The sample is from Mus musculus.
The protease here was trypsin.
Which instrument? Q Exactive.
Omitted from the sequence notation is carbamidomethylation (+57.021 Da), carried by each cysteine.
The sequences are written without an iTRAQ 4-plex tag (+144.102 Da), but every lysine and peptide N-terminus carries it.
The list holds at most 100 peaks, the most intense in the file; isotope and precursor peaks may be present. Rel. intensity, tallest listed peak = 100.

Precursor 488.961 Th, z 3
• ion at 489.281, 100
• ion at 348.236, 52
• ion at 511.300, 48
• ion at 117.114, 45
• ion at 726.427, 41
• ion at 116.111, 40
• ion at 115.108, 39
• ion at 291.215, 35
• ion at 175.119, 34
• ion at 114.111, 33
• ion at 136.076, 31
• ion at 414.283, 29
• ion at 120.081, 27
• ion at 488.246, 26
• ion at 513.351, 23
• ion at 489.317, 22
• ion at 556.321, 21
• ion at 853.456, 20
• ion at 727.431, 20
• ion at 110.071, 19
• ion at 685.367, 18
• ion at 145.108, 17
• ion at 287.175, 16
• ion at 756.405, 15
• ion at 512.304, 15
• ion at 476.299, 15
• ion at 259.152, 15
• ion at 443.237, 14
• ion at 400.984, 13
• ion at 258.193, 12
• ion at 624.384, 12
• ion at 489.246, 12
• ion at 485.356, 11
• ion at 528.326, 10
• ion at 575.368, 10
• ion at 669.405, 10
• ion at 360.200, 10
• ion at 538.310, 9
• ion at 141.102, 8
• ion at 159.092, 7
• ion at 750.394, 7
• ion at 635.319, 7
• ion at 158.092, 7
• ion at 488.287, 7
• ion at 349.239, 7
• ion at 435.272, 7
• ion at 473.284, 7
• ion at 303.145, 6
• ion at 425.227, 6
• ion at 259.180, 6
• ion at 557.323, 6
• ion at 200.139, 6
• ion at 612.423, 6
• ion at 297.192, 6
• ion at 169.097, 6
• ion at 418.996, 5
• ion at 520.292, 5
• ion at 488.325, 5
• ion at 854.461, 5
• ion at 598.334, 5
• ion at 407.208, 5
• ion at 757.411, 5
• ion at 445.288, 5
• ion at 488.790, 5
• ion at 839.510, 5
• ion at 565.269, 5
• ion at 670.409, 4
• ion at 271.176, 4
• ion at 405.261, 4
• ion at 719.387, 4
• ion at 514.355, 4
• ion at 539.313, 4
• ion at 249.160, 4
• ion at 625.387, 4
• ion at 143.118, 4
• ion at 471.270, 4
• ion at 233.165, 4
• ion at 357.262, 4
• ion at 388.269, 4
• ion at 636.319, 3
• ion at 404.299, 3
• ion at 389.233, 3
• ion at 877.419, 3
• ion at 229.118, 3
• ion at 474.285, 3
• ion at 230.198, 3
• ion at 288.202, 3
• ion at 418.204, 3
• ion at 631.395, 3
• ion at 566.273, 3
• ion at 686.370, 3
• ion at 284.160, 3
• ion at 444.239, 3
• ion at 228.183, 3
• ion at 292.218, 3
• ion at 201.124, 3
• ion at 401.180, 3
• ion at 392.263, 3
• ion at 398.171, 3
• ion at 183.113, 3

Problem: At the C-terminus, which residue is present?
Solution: Arginine, written R.

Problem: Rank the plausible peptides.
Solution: LVGVVPASYFIR
Match confidence: 0.99
Runners-up: nothing close

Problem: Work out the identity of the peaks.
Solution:
- reporter ion, 114.111
- reporter ion, 115.108
- reporter ion, 116.111
- reporter ion, 117.114
- imm. F, 120.081
- imm. Y, 136.076
- whole tag, 145.108
- y1-NH3, 158.092
- y1, 175.119
- a1, 230.198
- b1, 258.193
- y2-NH3, 271.176
- y2, 288.202
- b2, 357.262
- internal SYF, 398.171
- b3, 414.283
- y3, 435.272
- a4, 485.356
- b4, 513.351
- b4 M+1, 514.355
- y4, 598.334
- b5, 612.423
- y5, 685.367
- y5 M+1, 686.370
- y6, 756.405
- y6 M+1, 757.411
- y7, 853.456
- y7 M+1, 854.461

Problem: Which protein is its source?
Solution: Leucine rich repeat containing 74A (Lrrc74a, A0A1Y7VMD6), residues 77 to 88.

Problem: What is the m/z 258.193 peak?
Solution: You are looking at b1 at m/z 258.193, which corresponds to the first residue (L), charge 1+.

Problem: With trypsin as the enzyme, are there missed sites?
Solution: None present.